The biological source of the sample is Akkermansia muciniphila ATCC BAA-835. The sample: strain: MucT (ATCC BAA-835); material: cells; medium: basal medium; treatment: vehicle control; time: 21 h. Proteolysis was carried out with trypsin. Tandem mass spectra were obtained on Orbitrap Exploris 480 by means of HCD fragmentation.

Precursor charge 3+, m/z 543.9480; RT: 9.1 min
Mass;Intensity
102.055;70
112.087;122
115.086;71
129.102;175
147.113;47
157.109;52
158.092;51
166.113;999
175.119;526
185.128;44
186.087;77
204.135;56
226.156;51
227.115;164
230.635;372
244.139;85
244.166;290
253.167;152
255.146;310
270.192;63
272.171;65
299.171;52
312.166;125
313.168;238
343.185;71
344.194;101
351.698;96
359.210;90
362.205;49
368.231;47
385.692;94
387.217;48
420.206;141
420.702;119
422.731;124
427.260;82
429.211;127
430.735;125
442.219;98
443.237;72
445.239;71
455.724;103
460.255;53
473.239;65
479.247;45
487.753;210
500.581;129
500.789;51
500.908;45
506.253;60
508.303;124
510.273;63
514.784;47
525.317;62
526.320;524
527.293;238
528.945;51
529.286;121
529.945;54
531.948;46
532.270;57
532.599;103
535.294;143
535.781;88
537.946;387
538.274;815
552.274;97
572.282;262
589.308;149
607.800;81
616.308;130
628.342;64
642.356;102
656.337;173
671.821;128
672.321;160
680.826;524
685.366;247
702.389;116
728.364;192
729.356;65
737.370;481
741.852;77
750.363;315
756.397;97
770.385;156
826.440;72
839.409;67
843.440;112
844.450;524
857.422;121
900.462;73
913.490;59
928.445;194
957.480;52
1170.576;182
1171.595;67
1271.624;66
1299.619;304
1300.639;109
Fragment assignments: 175.119 y1 +R | 166.113 y2^2 +R | 230.635 y3^2 +E | 589.308 y4 +E | 702.389 y5 +L | 351.698 y5^2 | 387.217 y6^2 +A | 430.735 y7^2 +S | 487.753 y8^2 +N | 552.274 y9^2 +E | 616.308 y10^2 +Q | 680.826 y11^2 +E | 506.253 y12^3 +R | 270.192 b2 +IR | 527.293 b4 +EQ | 656.337 b5 +E | 770.385 b6 +N | 385.692 b6^2 | 429.211 b7^2 +S | 928.445 b8 +A | 1170.576 b10 +LE | 1299.619 b11 +E | 728.364 b12^2 +R | 157.109 y1-H2O | 158.092 y1-NH3 | 443.237 y3-NH3 | 572.282 y4-NH3 | 685.366 y5-NH3 | 343.185 y5-NH3^2 | 756.397 y6-NH3 | 843.440 y7-NH3 | 957.480 y8-NH3 | 479.247 y8-NH3^2 | 607.800 y10-NH3^2 | 671.821 y11-H2O^2 | 672.321 y11-NH3^2 | 750.363 y12-NH3^2 | 253.167 b2-NH3 | 510.273 b4-NH3 | 255.146 b4-H2O^2 | 839.409 b7-H2O | 420.206 b7-H2O^2 | 420.702 b7-NH3^2 | 455.724 b8-H2O^2 | 628.342 a5 | 1271.624 a11 | 537.946 p-H2O^3 | 538.274 p-NH3^3 | 185.128 internal AL | 102.055 E immonium | 112.087 R-NH3 immonium
Peptide: IREQENSALEERR
Confidence in the match: very strong, 99%
Also possible: -
Calculated monoisotopic mass: 1628.8230 Da; Error: -0.5 ppm; Share of listed intensity explained: 62%; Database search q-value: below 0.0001; Source protein: Carboxyl-terminal protease (Amuc_1631, B2UM07); Protein's organism: Akkermansia muciniphila; Neutral mass: 1628.822 Da; Stretches of unproven order: none